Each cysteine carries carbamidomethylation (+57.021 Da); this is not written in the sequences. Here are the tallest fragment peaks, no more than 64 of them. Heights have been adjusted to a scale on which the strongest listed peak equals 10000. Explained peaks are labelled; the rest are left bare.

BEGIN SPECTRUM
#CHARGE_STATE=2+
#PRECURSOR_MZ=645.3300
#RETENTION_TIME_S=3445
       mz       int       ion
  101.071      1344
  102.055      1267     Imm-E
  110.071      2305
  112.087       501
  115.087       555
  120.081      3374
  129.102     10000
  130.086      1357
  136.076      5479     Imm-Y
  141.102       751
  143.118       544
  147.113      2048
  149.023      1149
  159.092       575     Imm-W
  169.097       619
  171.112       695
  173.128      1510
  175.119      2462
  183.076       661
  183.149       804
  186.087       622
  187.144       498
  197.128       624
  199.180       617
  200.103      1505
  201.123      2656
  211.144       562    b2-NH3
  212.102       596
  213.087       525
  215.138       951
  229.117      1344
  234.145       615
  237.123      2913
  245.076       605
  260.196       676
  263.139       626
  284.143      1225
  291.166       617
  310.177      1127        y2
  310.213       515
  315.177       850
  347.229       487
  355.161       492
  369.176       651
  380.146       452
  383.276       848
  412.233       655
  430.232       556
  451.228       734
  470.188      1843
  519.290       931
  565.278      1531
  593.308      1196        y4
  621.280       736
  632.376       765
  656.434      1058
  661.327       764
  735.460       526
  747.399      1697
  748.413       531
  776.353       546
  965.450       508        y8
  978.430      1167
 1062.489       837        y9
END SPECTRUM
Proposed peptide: KVPAGEDPWKY [probable]
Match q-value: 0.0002
Precursor neutral mass: 1288.645 Da

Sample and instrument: organism=Schistosoma mansoni. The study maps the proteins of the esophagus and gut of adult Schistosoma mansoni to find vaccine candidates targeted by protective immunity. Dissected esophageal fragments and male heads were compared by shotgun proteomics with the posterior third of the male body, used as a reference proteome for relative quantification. The sample: material: male posterior third (back end); time: adult, 45 days after mouse infection; sex: male. The digest was prepared with trypsin.